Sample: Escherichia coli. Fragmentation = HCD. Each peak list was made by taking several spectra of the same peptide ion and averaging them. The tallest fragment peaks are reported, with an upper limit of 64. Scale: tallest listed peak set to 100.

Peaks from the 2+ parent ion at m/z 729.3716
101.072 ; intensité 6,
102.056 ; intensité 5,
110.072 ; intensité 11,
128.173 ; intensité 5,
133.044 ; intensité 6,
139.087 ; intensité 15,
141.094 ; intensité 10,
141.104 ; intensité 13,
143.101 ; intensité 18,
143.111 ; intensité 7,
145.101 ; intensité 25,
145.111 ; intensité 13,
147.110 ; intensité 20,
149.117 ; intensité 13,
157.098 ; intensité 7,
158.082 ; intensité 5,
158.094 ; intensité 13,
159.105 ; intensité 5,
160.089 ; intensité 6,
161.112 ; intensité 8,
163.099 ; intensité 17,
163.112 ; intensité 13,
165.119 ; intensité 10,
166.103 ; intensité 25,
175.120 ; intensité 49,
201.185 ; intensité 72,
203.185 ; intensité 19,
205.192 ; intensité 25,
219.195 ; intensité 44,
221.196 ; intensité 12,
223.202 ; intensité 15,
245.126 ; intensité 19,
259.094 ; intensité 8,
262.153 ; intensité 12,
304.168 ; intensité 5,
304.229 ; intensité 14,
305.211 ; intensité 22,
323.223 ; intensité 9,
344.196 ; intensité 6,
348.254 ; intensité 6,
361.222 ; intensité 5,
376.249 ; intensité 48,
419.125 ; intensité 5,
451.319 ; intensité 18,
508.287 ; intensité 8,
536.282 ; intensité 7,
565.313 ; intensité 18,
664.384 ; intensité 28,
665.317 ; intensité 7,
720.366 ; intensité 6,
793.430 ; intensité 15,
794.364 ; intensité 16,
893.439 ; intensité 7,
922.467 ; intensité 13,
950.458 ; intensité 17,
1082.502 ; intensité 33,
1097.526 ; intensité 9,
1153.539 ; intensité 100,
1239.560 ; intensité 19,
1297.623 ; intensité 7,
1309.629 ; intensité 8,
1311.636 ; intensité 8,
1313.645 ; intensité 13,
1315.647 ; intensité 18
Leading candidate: (+304.21)-AC(+57.02)EEVGFVSR
Posterior probability: 0.99
Mods: an iTRAQ 8-plex tag on the N-terminus and carbamidomethylation on C2 | Chemical formula: C55[13C]7H100N17[15N]O20S | Theoretical neutral mass: 1456.7287 Da
Identified fragments: 102.056 is E immonium | 133.044 is C(cam) immonium | 158.094 is y(1)-NH3 | 175.120 is y(1) | 245.126 is y(2)-NH3 | 262.153 is y(2) | 304.168 is internal VGF | 305.211 is whole tag | 344.196 is y(3)-NH3 | 348.254 is a(1) | 361.222 is y(3) | 376.249 is b(1) | 419.125 is internal C(+57.02)EE | 508.287 is y(4) | 536.282 is b(2) | 565.313 is y(5) | 664.384 is y(6) | 665.317 is b(3) | 720.366 is precursor-H2O^2 | 793.430 is y(7) | 794.364 is b(4) | 893.439 is b(5) | 922.467 is y(8) | 950.458 is b(6) | 1082.502 is y(9) | 1097.526 is b(7)